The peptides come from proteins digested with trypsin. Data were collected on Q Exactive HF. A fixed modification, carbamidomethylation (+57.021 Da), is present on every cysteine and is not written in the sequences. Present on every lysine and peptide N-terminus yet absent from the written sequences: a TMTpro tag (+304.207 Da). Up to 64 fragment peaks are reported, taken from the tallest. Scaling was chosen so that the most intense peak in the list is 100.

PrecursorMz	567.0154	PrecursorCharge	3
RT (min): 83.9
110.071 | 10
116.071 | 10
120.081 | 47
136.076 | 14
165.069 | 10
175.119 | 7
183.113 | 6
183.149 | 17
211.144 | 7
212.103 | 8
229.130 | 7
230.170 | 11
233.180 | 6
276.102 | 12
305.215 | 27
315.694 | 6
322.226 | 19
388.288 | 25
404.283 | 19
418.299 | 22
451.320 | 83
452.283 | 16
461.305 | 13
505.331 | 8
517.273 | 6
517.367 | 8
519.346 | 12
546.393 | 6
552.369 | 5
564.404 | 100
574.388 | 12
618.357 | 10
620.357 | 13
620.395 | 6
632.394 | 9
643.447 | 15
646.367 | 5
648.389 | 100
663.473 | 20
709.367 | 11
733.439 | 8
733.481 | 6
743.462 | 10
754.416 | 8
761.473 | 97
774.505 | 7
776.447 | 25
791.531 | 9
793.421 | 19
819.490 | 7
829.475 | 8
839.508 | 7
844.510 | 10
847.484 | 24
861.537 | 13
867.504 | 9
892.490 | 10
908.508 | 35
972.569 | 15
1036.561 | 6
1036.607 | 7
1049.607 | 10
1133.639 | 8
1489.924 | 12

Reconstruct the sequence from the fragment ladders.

The uncharged mass of the precursor at m/z 567.0154 (3+) is 1698.024 Da.

From the C-terminus, the y series, with water plus one proton (19.018) as its origin:
y1 451.320: +432.302 = K(+304.21)
y2 564.404: +113.084 = L/I
y3 663.473: +99.069 = V
y4 791.531: +128.058 = Q
End of the y ladder to MH+: 907.50 = unidentified residues

Starting from a proton (1.007), the b series reads from the N-terminus:
b1 418.299: +417.292 = L/I with the terminal +304.21
b2 519.346: +101.047 = T
b3 648.389: +129.043 = E
b4 761.473: +113.084 = L/I
b5 908.508: +147.035 = M(+15.99)
b6 1036.561: +128.053 = Q
From the final b ion to the whole peptide (MH+ minus water): 644.46 = unidentified residues

So the match is ITELM(ox)QVLK, and its mass works out to 1698.025 Da. The mass differences alone cannot distinguish L from I.

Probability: 99%
Identified fragments:
- 451.320: y1
- 564.404: y2
- 663.473: y3
- 791.531: y4
- 418.299: b1
- 519.346: b2
- 648.389: b3
- 761.473: b4
- 908.508: b5
- 1036.561: b6
- 546.393: y2-18
- 774.505: y4-17
- 743.462: b4-18
- 844.510: b5-64
- 972.569: b6-64
- 620.395: a3
- 733.481: a4
- 276.102: int(M(ox)Q)
- 305.215: whole tag